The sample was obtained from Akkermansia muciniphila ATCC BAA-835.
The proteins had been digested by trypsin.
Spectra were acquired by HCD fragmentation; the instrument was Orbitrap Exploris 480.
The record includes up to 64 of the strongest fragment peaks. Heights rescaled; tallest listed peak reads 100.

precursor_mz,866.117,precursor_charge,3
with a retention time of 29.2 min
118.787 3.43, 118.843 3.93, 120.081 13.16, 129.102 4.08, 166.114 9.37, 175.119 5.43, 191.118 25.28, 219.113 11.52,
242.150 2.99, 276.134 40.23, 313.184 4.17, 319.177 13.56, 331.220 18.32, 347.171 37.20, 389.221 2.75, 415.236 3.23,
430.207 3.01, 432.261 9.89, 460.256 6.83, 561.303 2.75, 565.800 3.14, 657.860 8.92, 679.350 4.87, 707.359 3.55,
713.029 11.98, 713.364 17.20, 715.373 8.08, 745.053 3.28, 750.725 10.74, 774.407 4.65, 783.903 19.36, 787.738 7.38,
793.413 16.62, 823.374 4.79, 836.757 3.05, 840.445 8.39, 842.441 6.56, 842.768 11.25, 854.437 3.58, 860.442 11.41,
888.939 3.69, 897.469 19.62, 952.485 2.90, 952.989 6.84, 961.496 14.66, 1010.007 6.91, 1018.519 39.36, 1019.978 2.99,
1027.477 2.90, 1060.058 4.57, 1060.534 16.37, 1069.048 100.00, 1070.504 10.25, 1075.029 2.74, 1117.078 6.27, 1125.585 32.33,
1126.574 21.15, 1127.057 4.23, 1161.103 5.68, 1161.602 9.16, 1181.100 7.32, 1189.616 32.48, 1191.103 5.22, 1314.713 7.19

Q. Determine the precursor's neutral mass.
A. Take the m/z, subtract 1.00728, multiply what remains by 3, and you get 2595.329 Da.

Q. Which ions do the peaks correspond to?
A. y(1) (175.12), y(2) (331.22), y(2)^2 (166.11), y(10)^2 (565.80), y(12) (1314.71), y(12)^2 (657.86), y(13)^2 (715.37), y(14)^2 (783.90), y(15)^2 (840.45), y(16)^2 (897.47), y(17)^2 (961.50), y(18)^2 (1018.52), y(19)^2 (1069.05), y(20)^2 (1125.59), y(21)^2 (1161.10), y(21)^3 (774.41), y(22)^2 (1189.62), y(22)^3 (793.41), b(2) (219.11), b(3) (276.13), b(4) (347.17), b(5) (460.26), b(6) (561.30), y(17)-H2O^2 (952.49), y(18)-NH3^2 (1010.01), y(19)-NH3^2 (1060.53), y(20)-NH3^2 (1117.08), y(22)-NH3^2 (1181.10), b(19)-H2O^2 (952.99), a(2) (191.12), a(4) (319.18), a(5) (432.26), parent-NH3^3 (860.44), internal-GAI (242.15), internal-FGAI (389.22), immonium F (120.08), y(21)^2+i (1161.60)

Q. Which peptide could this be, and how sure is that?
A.
1. AFGAITNQNIHDALTAQGVEVDRR | 99%